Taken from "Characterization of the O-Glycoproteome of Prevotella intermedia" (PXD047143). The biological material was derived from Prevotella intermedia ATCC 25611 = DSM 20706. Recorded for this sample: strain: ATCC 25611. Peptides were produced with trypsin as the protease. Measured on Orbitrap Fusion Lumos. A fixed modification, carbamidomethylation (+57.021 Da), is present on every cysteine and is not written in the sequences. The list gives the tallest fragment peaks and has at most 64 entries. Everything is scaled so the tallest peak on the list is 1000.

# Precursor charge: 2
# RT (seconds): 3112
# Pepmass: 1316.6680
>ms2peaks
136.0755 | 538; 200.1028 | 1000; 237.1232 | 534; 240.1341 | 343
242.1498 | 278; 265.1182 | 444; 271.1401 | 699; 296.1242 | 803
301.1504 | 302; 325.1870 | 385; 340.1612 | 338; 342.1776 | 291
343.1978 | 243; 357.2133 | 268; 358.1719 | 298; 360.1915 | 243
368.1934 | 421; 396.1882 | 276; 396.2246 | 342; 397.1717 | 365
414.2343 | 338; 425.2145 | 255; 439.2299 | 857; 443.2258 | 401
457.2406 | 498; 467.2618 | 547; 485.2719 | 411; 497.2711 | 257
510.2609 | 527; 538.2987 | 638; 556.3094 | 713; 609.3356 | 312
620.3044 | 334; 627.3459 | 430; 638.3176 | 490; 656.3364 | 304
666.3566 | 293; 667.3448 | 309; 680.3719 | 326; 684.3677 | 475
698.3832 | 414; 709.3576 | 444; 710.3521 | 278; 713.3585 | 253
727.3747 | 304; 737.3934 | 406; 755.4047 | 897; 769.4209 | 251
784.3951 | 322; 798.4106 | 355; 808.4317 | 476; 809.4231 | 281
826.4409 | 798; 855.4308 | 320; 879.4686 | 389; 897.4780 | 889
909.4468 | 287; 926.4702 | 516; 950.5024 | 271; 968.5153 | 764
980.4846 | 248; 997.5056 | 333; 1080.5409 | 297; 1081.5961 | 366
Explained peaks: 296.1242 y2 +YN; 397.1717 y3 +T; 510.2609 y4 +L; 638.3176 y5 +Q; 709.3576 y6 +A; 1080.5409 y10; 200.1028 b2 +AQ; 271.1401 b3 +A; 358.1719 b4 +S; 457.2406 b5 +V; 556.3094 b6 +V; 684.3677 b7 +Q; 755.4047 b8 +A; 826.4409 b9 +A; 897.4780 b10 +A; 968.5153 b11 +A; 1081.5961 b12 +L; 620.3044 y5-H2O; 340.1612 b4-H2O; 439.2299 b5-H2O; 538.2987 b6-H2O; 666.3566 b7-H2O; 667.3448 b7-NH3; 737.3934 b8-H2O; 808.4317 b9-H2O; 809.4231 b9-NH3; 879.4686 b10-H2O; 950.5024 b11-H2O; 237.1232 int. TY-CO; 242.1498 int. QL; 265.1182 int. TY; 301.1504 int. TAQ; 325.1870 int. QLT-H2O; 342.1776 int. QAAA; 343.1978 int. QLT; 357.2133 int. ASVV; 414.2343 int. SVVQ; 136.0755 imm Y
Possible peptides:
1. AQASVVQAAAALNSAQAQAATAQLTYN, 0.99
Calculated mass: 2631.3253 Da
Precursor error: -1.4 ppm
Matched intensity: 68%
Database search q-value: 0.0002
Neutral mass: 2631.321 Da
Termini: one end was not made by the enzyme